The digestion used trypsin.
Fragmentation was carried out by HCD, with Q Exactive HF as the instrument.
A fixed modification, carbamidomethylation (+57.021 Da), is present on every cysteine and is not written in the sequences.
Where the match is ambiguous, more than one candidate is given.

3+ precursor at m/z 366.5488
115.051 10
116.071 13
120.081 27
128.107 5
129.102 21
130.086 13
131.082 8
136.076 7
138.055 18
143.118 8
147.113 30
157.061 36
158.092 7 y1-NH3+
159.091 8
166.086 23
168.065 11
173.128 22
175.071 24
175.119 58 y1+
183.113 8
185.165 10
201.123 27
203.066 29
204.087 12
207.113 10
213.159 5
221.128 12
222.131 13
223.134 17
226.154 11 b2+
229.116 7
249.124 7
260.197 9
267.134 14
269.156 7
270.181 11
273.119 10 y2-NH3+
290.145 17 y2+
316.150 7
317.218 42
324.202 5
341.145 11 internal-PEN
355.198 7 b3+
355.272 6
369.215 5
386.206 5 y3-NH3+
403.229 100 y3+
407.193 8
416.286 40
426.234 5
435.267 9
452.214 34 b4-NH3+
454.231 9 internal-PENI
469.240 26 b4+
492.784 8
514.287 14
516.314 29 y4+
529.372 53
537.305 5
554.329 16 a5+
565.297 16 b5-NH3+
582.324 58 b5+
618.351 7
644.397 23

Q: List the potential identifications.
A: KPENILLDR
Certainty: 0.99
Alternatives: nothing close

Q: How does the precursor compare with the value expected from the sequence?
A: Theory gives m/z 366.5486; the error is then +0.5 ppm.

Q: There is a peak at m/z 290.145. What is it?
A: Ion y2+ is the peak at m/z 290.145: the last 2 residues (DR), charge 1+.

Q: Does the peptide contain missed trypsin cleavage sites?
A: Zero missed sites.